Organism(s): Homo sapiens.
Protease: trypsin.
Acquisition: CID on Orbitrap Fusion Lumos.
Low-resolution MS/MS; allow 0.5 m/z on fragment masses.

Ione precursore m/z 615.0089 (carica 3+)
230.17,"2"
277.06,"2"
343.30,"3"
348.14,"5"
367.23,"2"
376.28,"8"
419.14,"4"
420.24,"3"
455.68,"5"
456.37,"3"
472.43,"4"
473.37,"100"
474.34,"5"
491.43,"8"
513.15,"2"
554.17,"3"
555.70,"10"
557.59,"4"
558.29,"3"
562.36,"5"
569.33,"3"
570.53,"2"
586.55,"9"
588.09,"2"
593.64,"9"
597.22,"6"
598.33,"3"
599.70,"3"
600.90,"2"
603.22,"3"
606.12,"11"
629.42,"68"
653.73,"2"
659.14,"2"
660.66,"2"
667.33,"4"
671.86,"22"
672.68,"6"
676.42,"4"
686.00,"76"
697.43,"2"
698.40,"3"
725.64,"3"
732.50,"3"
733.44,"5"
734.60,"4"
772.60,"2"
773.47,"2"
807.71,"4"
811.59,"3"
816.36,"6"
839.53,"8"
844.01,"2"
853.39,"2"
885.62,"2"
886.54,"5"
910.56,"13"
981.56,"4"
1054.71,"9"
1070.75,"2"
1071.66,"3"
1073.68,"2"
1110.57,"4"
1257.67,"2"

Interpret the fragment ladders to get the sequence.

The uncharged mass of the precursor at m/z 615.0089 (3+) is 1842.005 Da.

y series from the C-terminal end, starting value H2O + H+ (19.018):
y1 376.28: +357.26 = K(+229.16)
y2 473.37: +97.09 = P
y3 586.55: +113.18 = L/I
y4 733.44: +146.89 = maybe F, or M(+15.99)
From the last y ion to the intact peptide (MH+): 1109.57 = residues left unassigned

Here is the b series, read from the N-terminus and starting from a proton (1.007):
b ion 676.42: +675.41 = residues left unassigned
b ion 839.53: +163.11 = Y
b ion 910.56: +71.03 = A
b ion 981.56: +71.00 = A
b ion 1110.57: +129.01 = E
b ion 1257.67: +147.10 = maybe F, or M(+15.99)
What is left from the last b ion to MH+ less water: 567.33 = residues left unassigned

So far the sequence reads [675.41]YAAE[147.10]LPK(tmt), with masses in place of the unread parts. Mass does not tell L from I, so L stands for either.

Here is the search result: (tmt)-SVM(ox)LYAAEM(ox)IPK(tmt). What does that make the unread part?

The gap of 675.41 is (tmt)-SVM(ox)L, calculated 675.383.
The gap of 147.10 is M(ox), calculated 147.035.
The peptide's calculated mass is 1842.004 Da.

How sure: 0.99
What each peak is:
  376.28 y1
  473.37 y2
  474.34 y2 isotope
  491.43 b7^2
  555.70 b8^2
  586.55 y3
  629.42 b9^2
  676.42 b4
  686.00 b10^2
  733.44 y4
  839.53 b5
  910.56 b6
  981.56 b7
  1110.57 b8
  1257.67 b9